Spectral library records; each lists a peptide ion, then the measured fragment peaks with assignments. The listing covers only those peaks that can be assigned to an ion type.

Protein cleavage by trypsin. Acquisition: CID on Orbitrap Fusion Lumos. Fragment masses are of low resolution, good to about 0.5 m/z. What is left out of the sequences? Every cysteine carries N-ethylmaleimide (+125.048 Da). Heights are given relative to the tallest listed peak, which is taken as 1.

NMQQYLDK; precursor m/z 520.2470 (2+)
893.2 (0.104)[b(7)]  795.3 (0.067)[y(6) 13C]  794.2 (1.000)[y(6)]
778.2 (0.129)[b(6)]  666.2 (0.269)[y(5)]  665.1 (0.101)[b(5)]
538.1 (0.126)[y(4)]  511.3 (0.569)[parent-H2O^2]  502.1 (0.506)[b(4)]
474.1 (0.049)[a(4)]  463.1 (0.216)[y(7)^2]  375.2 (0.116)[y(3)]
374.1 (0.106)[b(3)]  262.1 (0.135)[y(2)]  246.1 (0.172)[b(2)]
218.1 (0.169)[a(2)]
Confidence in the match: firm

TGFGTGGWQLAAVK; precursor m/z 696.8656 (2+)
1246.5 (0.314)[b(13)]  1147.4 (0.157)[b(12)]  1087.5 (0.575)[y(11)]
1030.4 (0.255)[y(10)]  1005.4 (0.131)[b(10)]  987.4 (0.087)[b(10)-H2O]
929.4 (0.784)[y(9)]  815.4 (0.131)[y(7)]  746.3 (0.089)[b(8)-H2O]
687.7 (1.000)[parent-H2O^2]  629.3 (0.210)[y(6)]  617.8 (0.587)[y(12)^2]
544.0 (0.075)[y(11)^2]  501.2 (0.126)[y(5)]  446.1 (0.223)[b(5)-H2O]
388.1 (0.176)[y(4)]  306.1 (0.086)[b(3)]
Confidence in the match: firm

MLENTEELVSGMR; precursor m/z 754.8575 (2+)
1334.4 (0.126)[b(12)]  1316.3 (0.058)[b(12)-H2O]  1264.7 (0.309)[y(11)]
1146.4 (0.289)[b(10)]  1135.5 (0.408)[y(10)]  1059.4 (0.416)[b(9)]
1042.3 (0.264)[b(9)-NH3]  1041.3 (0.162)[b(9)-H2O]  1021.3 (0.236)[y(9)]
960.3 (0.134)[b(8)]  920.4 (0.434)[y(8)]  847.3 (0.112)[b(7)]
830.1 (0.114)[b(7)-NH3]  829.1 (0.082)[b(7)-H2O]  791.0 (0.446)[y(7)]
745.8 (0.529)[parent-H2O^2]  718.2 (0.101)[b(6)]  700.2 (0.087)[b(6)-H2O]
689.2 (0.065)[y(12)^2]  662.1 (0.298)[y(6)]  623.8 (0.121)[y(11)-H2O^2]
589.1 (0.136)[b(5)]  571.0 (0.049)[b(5)-H2O]  549.1 (0.454)[y(5)]
488.0 (0.056)[b(4)]  450.1 (1.000)[y(4)]  374.1 (0.136)[b(3)]
363.1 (0.369)[y(3)]
Confidence in the match: firm

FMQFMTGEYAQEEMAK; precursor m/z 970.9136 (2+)
1794.5 (0.130)[b(15)]  1723.6 (0.101)[b(14)]  1592.5 (0.075)[b(13)]
1535.7 (0.049)[y(13) 13C]  1534.6 (0.271)[y(13)]  1463.3 (0.100)[b(12)]
1387.6 (0.372)[y(12)]  1369.5 (0.059)[y(12)-H2O]  1256.4 (0.910)[y(11)]
1206.4 (0.160)[b(10)]  1155.4 (1.000)[y(10)]  1135.2 (0.273)[b(9)]
1117.3 (0.178)[b(9)-H2O]  1098.4 (0.242)[y(9)]  961.6 (0.179)[parent-H2O^2]
843.1 (0.058)[b(7)]  831.7 (0.277)[y(14)^2]  826.1 (0.071)[b(7)-NH3]
825.3 (0.067)[b(7)-H2O]  822.8 (0.205)[y(14)-H2O^2]  807.2 (0.062)[y(7) 13C]
806.1 (0.519)[y(7)]  787.2 (0.055)[b(6) 13C]  786.1 (0.239)[b(6)]
768.1 (0.156)[b(6)-H2O]  758.2 (0.051)[a(6)]  735.1 (0.271)[y(6)]
685.1 (0.168)[b(5)]  607.1 (0.192)[y(5)]  554.1 (0.106)[b(4)]
478.1 (0.096)[y(4)]  407.1 (0.167)[b(3)]
Confidence in the match: firm

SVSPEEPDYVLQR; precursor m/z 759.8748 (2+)
1245.4 (0.064)[y(10)]  1103.3 (0.029)[b(10)]  1019.4 (0.082)[y(8)]
890.2 (0.376)[y(7)]  750.4 (0.112)[parent-H2O^2]  666.7 (0.615)[y(11)^2]
629.3 (0.092)[b(6)]  623.1 (1.000)[y(10)^2]  611.1 (0.055)[b(6)-H2O]
515.1 (0.025)[y(4)]  416.2 (0.054)[y(3)]
Confidence in the match: firm

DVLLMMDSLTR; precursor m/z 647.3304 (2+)
1079.5 (0.175)[y(9)]  1018.4 (0.175)[b(9)]  966.3 (0.372)[y(8)]
905.3 (0.076)[b(8)]  853.1 (1.000)[y(7)]  722.1 (0.523)[y(6)]
703.2 (0.293)[b(6)]  638.1 (0.210)[parent-H2O^2]  591.3 (0.149)[y(5)]
572.2 (0.437)[b(5)]  540.1 (0.354)[y(9)^2]  476.1 (0.136)[y(4)]
441.1 (0.305)[b(4)]  389.1 (0.109)[y(3)]  328.1 (0.309)[b(3)]
276.2 (0.154)[y(2)]  215.2 (0.117)[b(2)]
Confidence in the match: firm